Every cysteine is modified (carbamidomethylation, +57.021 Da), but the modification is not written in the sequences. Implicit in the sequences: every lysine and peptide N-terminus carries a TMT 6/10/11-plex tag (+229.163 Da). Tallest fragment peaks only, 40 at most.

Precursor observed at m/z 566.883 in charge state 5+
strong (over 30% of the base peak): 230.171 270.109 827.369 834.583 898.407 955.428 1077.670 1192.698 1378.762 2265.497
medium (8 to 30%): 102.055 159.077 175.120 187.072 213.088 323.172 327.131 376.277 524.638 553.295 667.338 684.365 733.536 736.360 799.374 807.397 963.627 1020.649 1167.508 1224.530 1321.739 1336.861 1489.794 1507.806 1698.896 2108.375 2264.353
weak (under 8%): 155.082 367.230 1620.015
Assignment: HADNCAGPDGVEGEN[+0.9840]GGETKK
Confidence: 0.99
Modifications: deamidation on N15
Chemical formula: C108[13C]12H191N30[15N]3O43S
Monoisotopic mass: 2829.3808 Da
Share of listed intensity explained: 81%
Bonds covered: 18 of 20
Protein match: Transcriptional repressor CTCF (CTCF, P49711)
Position in protein: 573-593
Organism: Homo sapiens
Measured neutral mass: 2829.379 Da
Stretches of unproven order: A2-D3, P8-D9
Ion assignments:
m/z 1077.670: y6
m/z 1192.698: y7
m/z 955.428: b7
m/z 270.109: internal GPD
m/z 827.369: b5
m/z 898.407: b6
m/z 230.171: intact tag
m/z 1378.762: y9
m/z 834.583: y3
m/z 102.055: Imm-E
m/z 1167.508: b9
m/z 1224.530: b10
m/z 799.374: a5
m/z 667.338: b4
m/z 376.277: y1
m/z 1020.649: y5
m/z 327.131: internal GPDG
m/z 213.088: internal PD
m/z 187.072: internal AD
m/z 1507.806: y10
m/z 1489.794: y10-H2O
m/z 733.536: y2
m/z 553.295: b3
m/z 963.627: y4
m/z 1321.739: y8
m/z 159.077: internal AD-CO
m/z 155.082: internal GP
m/z 367.230: b1

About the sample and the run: Sample organism: Homo sapiens. Sample conditions: strain: iPSC line with NKX2-1 GFP and SFTPC tdTomato reporters; material: iPSC-derived alveolar epithelial type 2 cells; genotype: doxycycline-inducible KRAS G12D in AAVS1; extract: whole proteome; tmt mix: doxycycline vs vehicle. Digestion was done with trypsin. Instrument for these spectra: Q Exactive HF-X. Fragment m/z values are singly charged equivalents where a charge could be assigned, and as recorded otherwise.